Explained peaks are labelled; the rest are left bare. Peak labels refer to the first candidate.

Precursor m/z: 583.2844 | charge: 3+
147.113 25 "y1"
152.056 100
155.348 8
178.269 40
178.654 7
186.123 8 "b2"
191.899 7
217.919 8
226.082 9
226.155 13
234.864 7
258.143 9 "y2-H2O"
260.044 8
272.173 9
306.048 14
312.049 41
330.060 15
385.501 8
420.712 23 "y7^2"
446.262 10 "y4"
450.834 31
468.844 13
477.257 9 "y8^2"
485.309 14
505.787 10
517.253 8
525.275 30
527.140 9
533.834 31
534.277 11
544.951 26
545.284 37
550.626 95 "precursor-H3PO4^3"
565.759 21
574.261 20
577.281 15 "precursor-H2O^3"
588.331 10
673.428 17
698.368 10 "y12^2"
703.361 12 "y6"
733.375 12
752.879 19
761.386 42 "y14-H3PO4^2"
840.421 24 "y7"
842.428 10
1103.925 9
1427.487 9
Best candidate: KGS(+79.97)ANEKLHQELGEK
Assignment confidence: 0.99
Mods: phosphorylation on S3
Elemental formula: C70H119N22O28P
Share of listed intensity explained: 31%
Precursor neutral mass: 1746.831 Da

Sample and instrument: Species listed for the study: Saccharomyces cerevisiae and Homo sapiens. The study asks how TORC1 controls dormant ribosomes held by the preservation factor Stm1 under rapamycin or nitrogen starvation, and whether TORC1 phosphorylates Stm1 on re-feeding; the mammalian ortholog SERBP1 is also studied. Experimental condition: extract: phosphopeptides (Fe(III)-IMAC enrichment). For these measurements the instrument was Orbitrap Fusion Lumos.